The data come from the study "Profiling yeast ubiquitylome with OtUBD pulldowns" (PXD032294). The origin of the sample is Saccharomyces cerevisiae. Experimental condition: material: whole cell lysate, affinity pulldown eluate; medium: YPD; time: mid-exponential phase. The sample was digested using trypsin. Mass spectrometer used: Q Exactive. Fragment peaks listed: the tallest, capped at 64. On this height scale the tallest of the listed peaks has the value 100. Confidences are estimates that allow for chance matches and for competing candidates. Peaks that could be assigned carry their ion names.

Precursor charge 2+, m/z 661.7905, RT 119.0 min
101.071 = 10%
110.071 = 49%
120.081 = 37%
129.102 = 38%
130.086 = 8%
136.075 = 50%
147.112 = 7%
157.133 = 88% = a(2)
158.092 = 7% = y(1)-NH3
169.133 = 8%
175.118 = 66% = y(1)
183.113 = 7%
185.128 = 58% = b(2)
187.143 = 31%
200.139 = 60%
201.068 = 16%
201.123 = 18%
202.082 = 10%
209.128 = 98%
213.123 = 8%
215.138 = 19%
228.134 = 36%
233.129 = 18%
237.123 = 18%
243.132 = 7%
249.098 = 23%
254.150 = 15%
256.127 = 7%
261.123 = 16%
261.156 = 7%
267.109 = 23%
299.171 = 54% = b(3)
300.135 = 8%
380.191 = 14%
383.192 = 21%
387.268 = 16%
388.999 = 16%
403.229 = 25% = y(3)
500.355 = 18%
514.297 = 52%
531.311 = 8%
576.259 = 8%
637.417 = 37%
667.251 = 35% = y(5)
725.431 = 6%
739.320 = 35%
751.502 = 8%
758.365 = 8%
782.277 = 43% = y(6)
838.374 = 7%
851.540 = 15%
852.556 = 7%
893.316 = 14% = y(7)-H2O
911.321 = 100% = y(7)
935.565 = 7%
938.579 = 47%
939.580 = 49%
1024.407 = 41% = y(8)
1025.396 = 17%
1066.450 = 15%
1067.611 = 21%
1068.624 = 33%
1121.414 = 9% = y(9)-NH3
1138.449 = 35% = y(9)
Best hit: ALNIEDC[Methylthio]DLDR
Reliability: 99%
Other contenders: none found
Formula: C52H87N15O21S2
Monoisotopic mass: 1321.5642 Da
Mass error: +1.7 ppm
Backbone bonds with an ion: 7 of 10
Neutral mass: 1321.566 Da
Residues the ladder does not order: A1-L2, C7-D8, L9-D10